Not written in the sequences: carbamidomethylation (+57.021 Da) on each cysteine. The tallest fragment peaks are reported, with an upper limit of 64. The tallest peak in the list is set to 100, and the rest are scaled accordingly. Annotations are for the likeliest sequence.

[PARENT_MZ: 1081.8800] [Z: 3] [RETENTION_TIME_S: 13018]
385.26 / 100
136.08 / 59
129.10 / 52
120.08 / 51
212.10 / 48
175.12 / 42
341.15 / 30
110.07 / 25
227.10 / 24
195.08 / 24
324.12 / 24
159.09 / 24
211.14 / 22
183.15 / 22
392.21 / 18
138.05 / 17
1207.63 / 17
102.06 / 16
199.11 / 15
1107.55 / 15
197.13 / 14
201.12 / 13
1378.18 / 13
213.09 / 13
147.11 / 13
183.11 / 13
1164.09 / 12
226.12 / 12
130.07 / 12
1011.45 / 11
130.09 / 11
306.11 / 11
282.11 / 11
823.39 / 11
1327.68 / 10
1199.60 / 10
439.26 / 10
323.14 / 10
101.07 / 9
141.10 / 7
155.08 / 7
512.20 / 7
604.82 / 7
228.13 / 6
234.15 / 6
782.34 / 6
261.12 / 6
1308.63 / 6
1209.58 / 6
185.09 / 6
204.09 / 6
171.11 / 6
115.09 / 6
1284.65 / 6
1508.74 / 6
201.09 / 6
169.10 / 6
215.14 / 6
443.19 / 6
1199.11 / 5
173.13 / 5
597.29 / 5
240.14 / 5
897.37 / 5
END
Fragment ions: 175.12 [y1 +R]; 385.26 [y3 +PL]; 1207.63 [y11]; 1508.74 [y13 +N[Deamidated]W]; 1107.55 [y19^2]; 1164.09 [y20^2 +I]; 1199.60 [y21^2 +A]; 1284.65 [y23^2 +GL]; 212.10 [b2 +NP]; 341.15 [b3 +E]; 195.08 [b2-NH3]; 323.14 [b3-H2O]; 324.12 [b3-NH3]; 171.11 [int. GL]; 183.15 [int. PL-CO]; 185.09 [int. PS]; 199.11 [int. PE-CO]; 211.14 [int. PL]; 213.09 [int. DP]; 227.10 [int. PE]; 439.26 [int. IDPL]; 101.07 [imm. Q]; 102.06 [imm. E]; 120.08 [imm. F]; 136.08 [imm. Y]; 159.09 [imm. W]
Sequence: NPEFTSGLAIASYRLDN[Deamidated]WPPSQNAIDPLR
Posterior probability: 0.75
Other possibilities: NPEFTSGLAIASYRLDNWPPSQN[Deamidated]AIDPLR (0.10)
Localization is not certain.
Neutral mass: 3242.618 Da

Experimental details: Derived from Homo sapiens. Conditions of this sample: material: peripheral blood mononuclear cells; treatment: inflammatory stimulation plus dexamethasone; extract: cytoplasmic proteins. Proteolysis: trypsin. Tandem mass spectra were obtained by HCD.